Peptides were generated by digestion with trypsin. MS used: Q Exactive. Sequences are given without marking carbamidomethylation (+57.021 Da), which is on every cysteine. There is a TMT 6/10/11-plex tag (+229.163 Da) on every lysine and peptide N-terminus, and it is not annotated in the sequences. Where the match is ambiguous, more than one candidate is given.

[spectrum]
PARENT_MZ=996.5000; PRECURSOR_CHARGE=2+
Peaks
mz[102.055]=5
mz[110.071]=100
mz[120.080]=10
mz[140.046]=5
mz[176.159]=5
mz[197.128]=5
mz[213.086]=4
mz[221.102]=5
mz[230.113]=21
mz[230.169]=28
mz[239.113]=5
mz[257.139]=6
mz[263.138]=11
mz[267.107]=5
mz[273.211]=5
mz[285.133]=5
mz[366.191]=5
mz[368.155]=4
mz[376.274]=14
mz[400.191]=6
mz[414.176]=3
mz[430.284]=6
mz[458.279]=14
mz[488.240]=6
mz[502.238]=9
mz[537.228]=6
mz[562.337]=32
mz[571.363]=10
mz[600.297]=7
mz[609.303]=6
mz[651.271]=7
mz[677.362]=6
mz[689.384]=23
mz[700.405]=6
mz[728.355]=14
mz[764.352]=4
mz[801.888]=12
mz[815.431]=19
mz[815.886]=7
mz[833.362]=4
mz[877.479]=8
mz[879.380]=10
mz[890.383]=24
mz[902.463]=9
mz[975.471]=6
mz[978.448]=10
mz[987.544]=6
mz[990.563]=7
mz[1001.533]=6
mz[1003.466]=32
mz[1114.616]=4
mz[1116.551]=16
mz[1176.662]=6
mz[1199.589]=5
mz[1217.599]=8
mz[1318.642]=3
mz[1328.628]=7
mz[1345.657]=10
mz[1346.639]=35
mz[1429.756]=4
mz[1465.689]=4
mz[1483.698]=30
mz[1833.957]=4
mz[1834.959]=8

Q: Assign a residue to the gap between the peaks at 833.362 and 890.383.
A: They sit 57.021 apart, and that matches glycine (G) (residue mass 57.021).

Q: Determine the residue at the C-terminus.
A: Phenylalanine (F).

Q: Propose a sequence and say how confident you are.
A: AQEDCGILTEHFVPF (90%)

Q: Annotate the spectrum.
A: 110.071 (imm H) | 1346.639 (b10) | 1003.466 (b7) | 1483.698 (b11) | 230.169 (tag ion) | 890.383 (b6) | 1116.551 (b8) | 263.138 (y2) | 120.080 (imm F) | 1217.599 (b9) | 1328.628 (b10-18) | 815.886 (b12^2+) | 257.139 (internal-HF-28) | 975.471 (a7) | 239.113 (internal-EH-28) | 285.133 (internal-HF) | 197.128 (internal-VP) | 267.107 (internal-EH) | 1199.589 (b9-18) | 102.055 (imm E) | 273.211 (a1) | 1465.689 (b11-18) | 368.155 (internal-TEH) | 833.362 (b5) | 1318.642 (a10) | 414.176 (internal-EHF)

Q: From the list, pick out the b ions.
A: b5, b6, b7, b8, b9, b10, b11 and b12.

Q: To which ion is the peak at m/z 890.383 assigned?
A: What appears at m/z 890.383 is b6, namely the first 6 residues (AQEDCG), charge 1+.

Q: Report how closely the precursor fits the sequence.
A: Since the calculated m/z is 996.4904, the error works out to +9.7 ppm.